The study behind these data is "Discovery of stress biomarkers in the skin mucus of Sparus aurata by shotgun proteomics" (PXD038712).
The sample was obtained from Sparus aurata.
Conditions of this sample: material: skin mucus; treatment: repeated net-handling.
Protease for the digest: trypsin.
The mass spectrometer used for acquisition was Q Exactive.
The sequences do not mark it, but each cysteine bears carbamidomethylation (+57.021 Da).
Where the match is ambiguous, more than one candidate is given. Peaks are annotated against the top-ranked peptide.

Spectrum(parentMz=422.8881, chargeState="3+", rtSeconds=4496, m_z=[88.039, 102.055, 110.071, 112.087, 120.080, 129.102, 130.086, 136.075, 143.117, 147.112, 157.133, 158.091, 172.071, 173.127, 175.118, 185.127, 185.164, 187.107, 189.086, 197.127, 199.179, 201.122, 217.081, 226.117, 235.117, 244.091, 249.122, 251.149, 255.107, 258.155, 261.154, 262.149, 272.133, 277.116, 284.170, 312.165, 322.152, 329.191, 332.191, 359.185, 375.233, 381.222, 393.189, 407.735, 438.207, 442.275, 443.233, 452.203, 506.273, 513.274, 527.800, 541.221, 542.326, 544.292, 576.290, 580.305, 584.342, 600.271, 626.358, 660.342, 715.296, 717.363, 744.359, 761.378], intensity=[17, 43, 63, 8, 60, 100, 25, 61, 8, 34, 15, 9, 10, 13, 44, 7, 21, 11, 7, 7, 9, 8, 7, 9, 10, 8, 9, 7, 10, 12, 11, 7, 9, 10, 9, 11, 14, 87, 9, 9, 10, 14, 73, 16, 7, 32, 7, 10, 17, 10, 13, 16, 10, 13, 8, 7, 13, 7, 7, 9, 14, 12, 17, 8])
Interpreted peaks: imm E 102.06; imm R-NH3 112.09; imm F 120.08; y1-NH3 158.09; y1 175.12; y2-CH4SO 258.16; y2 322.15; y3-CH4SO 329.19; y3 393.19; y4-CH4SO 442.28; y4 506.27; b6 761.38
Peptide matches:
1) LKFENELAM[Oxidation]R (0.90)
Mods: oxidation on M9 | Molecular formula: C55H91N15O17S | Error: -1.1 ppm | Bond coverage: 4 of 9 | Source protein: Keratin, type I cytoskeletal 13-like (LOC115575999, A0A671WEC4) | Organism: Sparus aurata | Precursor neutral mass: 1265.642 Da